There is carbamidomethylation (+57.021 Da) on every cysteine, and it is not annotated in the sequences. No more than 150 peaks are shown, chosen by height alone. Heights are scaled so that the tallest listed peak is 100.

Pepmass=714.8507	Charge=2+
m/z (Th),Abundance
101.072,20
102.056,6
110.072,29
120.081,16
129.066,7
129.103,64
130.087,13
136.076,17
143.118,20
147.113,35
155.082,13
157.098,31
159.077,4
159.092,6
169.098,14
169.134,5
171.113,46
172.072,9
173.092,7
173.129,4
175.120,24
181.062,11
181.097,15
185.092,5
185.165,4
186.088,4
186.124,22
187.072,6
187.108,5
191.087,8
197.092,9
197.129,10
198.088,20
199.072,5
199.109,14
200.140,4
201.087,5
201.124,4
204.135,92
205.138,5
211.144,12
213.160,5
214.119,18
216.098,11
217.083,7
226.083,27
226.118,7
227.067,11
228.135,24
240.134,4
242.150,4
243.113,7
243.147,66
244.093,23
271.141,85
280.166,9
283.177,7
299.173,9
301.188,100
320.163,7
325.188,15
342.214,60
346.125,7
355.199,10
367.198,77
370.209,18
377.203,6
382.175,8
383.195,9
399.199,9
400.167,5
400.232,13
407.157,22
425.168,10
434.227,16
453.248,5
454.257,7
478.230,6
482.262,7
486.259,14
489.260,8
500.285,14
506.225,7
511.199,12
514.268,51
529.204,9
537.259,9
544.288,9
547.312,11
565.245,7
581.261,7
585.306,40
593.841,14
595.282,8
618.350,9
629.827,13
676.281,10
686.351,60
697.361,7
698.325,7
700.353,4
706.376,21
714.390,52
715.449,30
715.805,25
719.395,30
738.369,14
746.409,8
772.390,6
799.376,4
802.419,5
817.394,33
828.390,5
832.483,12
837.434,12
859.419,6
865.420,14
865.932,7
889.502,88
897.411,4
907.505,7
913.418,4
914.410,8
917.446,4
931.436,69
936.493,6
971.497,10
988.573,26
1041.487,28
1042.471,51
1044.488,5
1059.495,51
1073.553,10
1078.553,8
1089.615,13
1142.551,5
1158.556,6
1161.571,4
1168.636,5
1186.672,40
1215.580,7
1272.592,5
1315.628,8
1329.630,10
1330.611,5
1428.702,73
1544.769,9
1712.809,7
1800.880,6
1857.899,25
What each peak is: 204.135 is y2, 271.141 is b4, 367.198 is y3, 1428.702 is p, 931.436 is y8, 243.147 is a4, 129.103 is a2, 342.214 is a5, 686.351 is y6, 1042.471 is y9-17, 514.268 is y4, 1059.495 is y9, 585.306 is y5, 147.113 is y1, 817.394 is y7, 157.098 is b2, 1041.487 is y9-18, 228.135 is int(VQ), 186.124 is a3, 101.072 is imm Q, 214.119 is b3, 370.209 is b5, 136.076 is imm Y, 120.081 is imm F, 130.087 is y1-17, 155.082 is int(TA-18), 1329.630 is y13, 172.072 is int(GGG), 399.199 is int(GVQN), 914.410 is y8-17, 382.175 is int(AFY), 595.282 is b7-17, 1215.580 is y11, 320.163 is int(TAF), 173.092 is int(TA), 1158.556 is y10, 1044.488 is b11-18, 205.138 is y2 M+1, 187.108 is y2-17, 200.140 is int(VQ-28), 913.418 is y8-18, 799.376 is y7-18
Ranked matches:
1) VGGGVQNMTAFYGK [secure]
PTMs: none | Monoisotopic mass: 1427.6867 Da | Explained intensity: 47% | Backbone bonds with an ion: 13 of 13 | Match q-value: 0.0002 | From protein: phospholipase C (plcN2, A0ABY3YY99) | Protein's organism: Streptomyces rimosus | Measured neutral mass: 1427.687 Da | Order taken from the database: none

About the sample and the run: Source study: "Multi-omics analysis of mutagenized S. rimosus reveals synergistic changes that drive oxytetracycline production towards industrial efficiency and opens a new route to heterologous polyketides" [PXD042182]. The biological material was derived from Streptomyces rimosus subsp. rimosus. Sample conditions: material: cells. Proteins were proteolysed with trypsin. Note that the instrument was Q Exactive HF. The peak lists were processed by MaxQuant, which moves fragments of known charge to their 1+ m/z.